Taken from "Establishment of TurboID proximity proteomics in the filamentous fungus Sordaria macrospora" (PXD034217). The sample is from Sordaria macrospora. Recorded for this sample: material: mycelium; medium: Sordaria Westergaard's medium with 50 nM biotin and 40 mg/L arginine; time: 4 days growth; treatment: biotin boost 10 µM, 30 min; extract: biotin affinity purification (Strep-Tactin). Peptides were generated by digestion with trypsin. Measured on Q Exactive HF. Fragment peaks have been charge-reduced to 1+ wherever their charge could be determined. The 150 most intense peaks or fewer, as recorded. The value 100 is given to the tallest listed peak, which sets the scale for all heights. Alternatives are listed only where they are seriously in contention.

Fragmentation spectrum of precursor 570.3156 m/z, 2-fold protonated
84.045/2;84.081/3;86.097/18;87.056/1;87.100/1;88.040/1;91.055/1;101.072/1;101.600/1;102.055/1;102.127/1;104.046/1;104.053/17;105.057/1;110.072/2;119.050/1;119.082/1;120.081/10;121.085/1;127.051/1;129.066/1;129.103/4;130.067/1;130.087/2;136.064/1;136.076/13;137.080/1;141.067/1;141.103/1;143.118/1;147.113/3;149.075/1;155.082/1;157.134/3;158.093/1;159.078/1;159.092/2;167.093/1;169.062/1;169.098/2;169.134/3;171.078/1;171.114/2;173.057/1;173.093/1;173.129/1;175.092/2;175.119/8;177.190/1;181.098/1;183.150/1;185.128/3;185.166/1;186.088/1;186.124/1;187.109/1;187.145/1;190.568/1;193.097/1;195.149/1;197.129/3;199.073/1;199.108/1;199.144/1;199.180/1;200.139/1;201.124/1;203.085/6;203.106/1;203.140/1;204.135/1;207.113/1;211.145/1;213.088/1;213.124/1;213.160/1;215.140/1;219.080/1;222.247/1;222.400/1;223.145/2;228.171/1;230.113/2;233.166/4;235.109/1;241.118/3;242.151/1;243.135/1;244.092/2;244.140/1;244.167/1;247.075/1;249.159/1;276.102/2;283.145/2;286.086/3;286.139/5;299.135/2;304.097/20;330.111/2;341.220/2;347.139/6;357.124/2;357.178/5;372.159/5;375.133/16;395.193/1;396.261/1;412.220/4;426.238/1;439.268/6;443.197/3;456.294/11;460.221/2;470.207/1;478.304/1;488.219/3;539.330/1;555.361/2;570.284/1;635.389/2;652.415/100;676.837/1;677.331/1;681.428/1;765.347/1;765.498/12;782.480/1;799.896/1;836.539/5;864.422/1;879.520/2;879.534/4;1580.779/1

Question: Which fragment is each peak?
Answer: {"86.097": "L/I immonium", "87.100": "L/I immonium iso1", "88.040": "D immonium", "104.053": "M immonium", "105.057": "M immonium iso1", "141.103": "int(PA-CO)", "157.134": "int(AL-CO)", "158.093": "y1-NH3+", "169.098": "int(PA)", "169.134": "int(PV-CO)", "173.057": "b2+", "175.092": "int(MA-CO)", "175.119": "y1+", "183.150": "int(LP-CO)", "185.128": "int(AL)", "197.129": "int(PV)", "203.085": "int(MA)", "211.145": "int(LP)", "219.080": "int(DM-CO)", "247.075": "int(DM)", "276.102": "a3+", "286.086": "b3-H2O+", "304.097": "b3+", "347.139": "a4+", "357.124": "b4-H2O+", "375.133": "b4+", "439.268": "y4-NH3+", "456.294": "y4+", "460.221": "a5+", "470.207": "b5-H2O+", "478.304": "int(PVPAL)", "488.219": "b5+", "555.361": "y5+", "635.389": "y6-NH3+", "652.415": "y6+", "765.498": "y7+", "836.539": "y8+"}

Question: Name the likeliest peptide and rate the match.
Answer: GDMALPVPALR [99%]

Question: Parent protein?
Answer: arginine--tRNA ligase (SMACR_08028, A0A8S8ZRE2), residues 159 to 169.